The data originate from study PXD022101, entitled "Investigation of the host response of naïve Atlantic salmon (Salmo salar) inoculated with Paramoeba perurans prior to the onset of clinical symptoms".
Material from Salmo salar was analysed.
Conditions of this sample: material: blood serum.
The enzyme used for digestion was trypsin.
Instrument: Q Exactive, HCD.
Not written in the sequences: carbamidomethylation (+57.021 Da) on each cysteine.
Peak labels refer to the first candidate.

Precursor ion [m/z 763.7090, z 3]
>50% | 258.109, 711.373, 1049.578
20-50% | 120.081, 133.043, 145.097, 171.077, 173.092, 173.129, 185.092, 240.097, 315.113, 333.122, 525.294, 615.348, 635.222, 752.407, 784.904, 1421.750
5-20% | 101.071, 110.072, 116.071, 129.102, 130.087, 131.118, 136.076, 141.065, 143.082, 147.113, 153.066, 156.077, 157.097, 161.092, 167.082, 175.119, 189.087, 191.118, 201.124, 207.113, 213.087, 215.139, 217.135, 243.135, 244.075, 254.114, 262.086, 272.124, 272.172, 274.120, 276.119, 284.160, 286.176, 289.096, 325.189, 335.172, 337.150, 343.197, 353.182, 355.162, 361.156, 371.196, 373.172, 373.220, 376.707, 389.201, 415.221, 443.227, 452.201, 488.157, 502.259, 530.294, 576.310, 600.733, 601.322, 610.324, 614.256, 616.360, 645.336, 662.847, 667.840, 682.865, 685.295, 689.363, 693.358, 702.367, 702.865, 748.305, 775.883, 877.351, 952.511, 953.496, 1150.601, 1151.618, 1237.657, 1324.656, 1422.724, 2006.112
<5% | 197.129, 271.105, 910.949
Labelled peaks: 175.12 -> y1; 272.17 -> y2; 373.22 -> y3; 502.26 -> y4; 615.35 -> y5; 752.41 -> y6; 376.71 -> y6^2+; 1049.58 -> y9; 525.29 -> y9^2+; 1237.66 -> y11; 662.85 -> y12^2+; 1421.75 -> y13; 711.37 -> y13^2+; 784.90 -> y14^2+; 189.09 -> b2; 276.12 -> b3; 389.20 -> b4; 610.32 -> y11-H2O^2+; 702.37 -> y13-H2O^2+; 702.87 -> y13-NH3^2+; 171.08 -> b2-H2O; 258.11 -> b3-H2O; 371.20 -> b4-H2O; 161.09 -> a2; 145.10 -> TA-CO internal; 157.10 -> PS-CO internal; 167.08 -> PS-H2O internal; 173.09 -> TA internal; 173.13 -> SL-CO internal; 185.09 -> PS internal; 201.12 -> SL internal; 215.14 -> LE-CO internal; 243.14 -> LE internal; 244.08 -> CT-H2O internal; 254.11 -> PSS-H2O internal; 262.09 -> CT internal; 272.12 -> PSS internal; 274.12 -> LC internal; 315.11 -> CTA-H2O internal; 333.12 -> CTA internal; 361.16 -> SLC internal; 373.17 -> PSST internal; 110.07 -> H immonium; 120.08 -> F immonium; 133.04 -> C(cam) immonium
Proposed sequence: STSLCTAFPSSTPSIHLETPR 0.50; else STSLCTAFPSSTPSLHLETPR 0.50
Precursor neutral mass: 2288.105 Da